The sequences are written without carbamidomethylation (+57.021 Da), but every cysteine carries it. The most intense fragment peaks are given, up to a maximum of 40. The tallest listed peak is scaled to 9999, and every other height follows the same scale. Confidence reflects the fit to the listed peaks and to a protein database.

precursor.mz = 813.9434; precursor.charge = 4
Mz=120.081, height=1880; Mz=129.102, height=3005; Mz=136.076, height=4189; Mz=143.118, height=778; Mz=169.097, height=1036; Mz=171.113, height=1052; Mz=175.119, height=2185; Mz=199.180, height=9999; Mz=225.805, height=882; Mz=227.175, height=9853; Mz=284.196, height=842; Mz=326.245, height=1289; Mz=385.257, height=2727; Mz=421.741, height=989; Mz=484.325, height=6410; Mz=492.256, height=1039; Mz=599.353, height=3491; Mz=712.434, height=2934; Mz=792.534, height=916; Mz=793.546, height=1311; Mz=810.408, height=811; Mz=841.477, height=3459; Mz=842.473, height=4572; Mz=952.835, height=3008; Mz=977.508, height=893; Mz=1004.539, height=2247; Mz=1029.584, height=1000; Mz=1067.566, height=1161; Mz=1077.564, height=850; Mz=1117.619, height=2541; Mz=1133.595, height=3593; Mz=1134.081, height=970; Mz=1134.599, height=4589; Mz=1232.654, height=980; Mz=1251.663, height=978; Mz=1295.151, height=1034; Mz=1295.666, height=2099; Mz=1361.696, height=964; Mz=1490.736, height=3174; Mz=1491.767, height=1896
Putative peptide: LLVAPAVSHVINFSSVKEEDLYEIDVPLR
Confidence: almost certain, 99%
Modifications: none; Elemental formula: C149H238N36O45; Mass error: +0.1 ppm; Explained intensity: 73%; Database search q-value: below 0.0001; From protein: type I protein arginine methyltransferase (LOC101259821, A0A3Q7JEW6); Order taken from the database: P5-V7, H9-V10, I11-K17, P27-L28
Peaks accounted for: 120.081 -> imm(F), 136.076 -> imm(Y), 143.118 -> internal VA-CO, 169.097 -> internal AP, 171.113 -> internal VA, 175.119 -> y1, 199.180 -> a2, 227.175 -> b2, 284.196 -> internal LVA, 326.245 -> b3, 385.257 -> y3, 484.325 -> y4, 492.256 -> internal PAVSH, 599.353 -> y5, 712.434 -> y6, 841.477 -> y7, 952.835 -> y25+++, 1004.539 -> y8, 1117.619 -> y9, 1133.595 -> y19++, 1232.654 -> y10, 1251.663 -> y21++, 1295.151 -> y22++, 1361.696 -> y11, 1490.736 -> y12

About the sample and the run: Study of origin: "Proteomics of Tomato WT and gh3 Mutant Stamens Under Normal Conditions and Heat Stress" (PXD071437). This one is from Solanum lycopersicum. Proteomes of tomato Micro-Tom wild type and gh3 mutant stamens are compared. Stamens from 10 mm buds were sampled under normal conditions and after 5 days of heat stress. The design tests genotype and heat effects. Sample conditions: strain: Micro-Tom; material: stamens from 10 mm floral buds. Cleavage enzyme: trypsin. Instrument: Q Exactive.